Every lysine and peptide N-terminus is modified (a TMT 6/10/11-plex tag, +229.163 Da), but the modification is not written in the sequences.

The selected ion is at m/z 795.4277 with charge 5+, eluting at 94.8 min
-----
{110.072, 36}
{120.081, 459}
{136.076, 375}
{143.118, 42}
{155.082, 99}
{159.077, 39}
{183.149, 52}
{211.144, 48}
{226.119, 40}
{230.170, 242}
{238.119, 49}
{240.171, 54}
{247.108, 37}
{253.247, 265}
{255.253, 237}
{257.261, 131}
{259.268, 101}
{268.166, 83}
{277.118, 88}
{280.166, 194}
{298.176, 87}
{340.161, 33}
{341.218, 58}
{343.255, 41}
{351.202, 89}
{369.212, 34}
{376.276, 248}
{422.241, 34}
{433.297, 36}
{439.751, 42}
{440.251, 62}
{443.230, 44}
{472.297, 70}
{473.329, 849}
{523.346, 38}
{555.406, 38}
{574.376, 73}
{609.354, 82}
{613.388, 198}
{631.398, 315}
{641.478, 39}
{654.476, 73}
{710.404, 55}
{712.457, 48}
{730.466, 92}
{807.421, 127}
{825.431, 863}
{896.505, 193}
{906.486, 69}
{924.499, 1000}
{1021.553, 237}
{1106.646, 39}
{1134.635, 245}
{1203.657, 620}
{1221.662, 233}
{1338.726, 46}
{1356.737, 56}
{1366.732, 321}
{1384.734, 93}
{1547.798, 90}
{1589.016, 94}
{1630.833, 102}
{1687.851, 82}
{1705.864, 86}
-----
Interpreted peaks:
924.499	b6
825.431	b5
473.329	y2
1203.657	b9-H2O
120.081	imm(F)
136.076	imm(Y)
1366.732	b10-H2O
631.398	y4
376.276	y1
1134.635	b8
230.170	intact tag
1021.553	b7
1221.662	b9
613.388	y4-H2O
280.166	int(PLS-H2O)
896.505	a6
807.421	b5-H2O
1630.833	b12-H2O
155.082	int(PG)
1384.734	b10
730.466	y5
1547.798	b11
277.118	int(FE)
298.176	int(PLS)
1705.864	b13
268.166	int(PGL)
609.354	b3
1687.851	b13-H2O
574.376	y3
472.297	b2
906.486	b6-H2O
440.251	int(PGLTA)
341.218	int(GILG)
1356.737	a10
710.404	b4
183.149	int(PL-CO)
712.457	y5-H2O
211.144	int(PL)
343.255	b1
159.077	int(TG)
1106.646	a8
110.072	imm(H)
369.212	int(LGTP)
Shortlist:
  IEHTDVPLSYYTGILGTPGLTAYAGFFEVGTPK - 0.99
PTMs: only the fixed ones
Calculated mass: 3972.0967 Da
Backbone bonds with an ion: 17 of 32
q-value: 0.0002

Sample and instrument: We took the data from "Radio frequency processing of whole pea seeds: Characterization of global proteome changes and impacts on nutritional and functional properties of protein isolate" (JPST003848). Taxon: Lathyrus oleraceus subsp. oleraceus. The sample: material: seed protein isolate. Proteins were digested with trypsin. The instrument used was Q Exactive.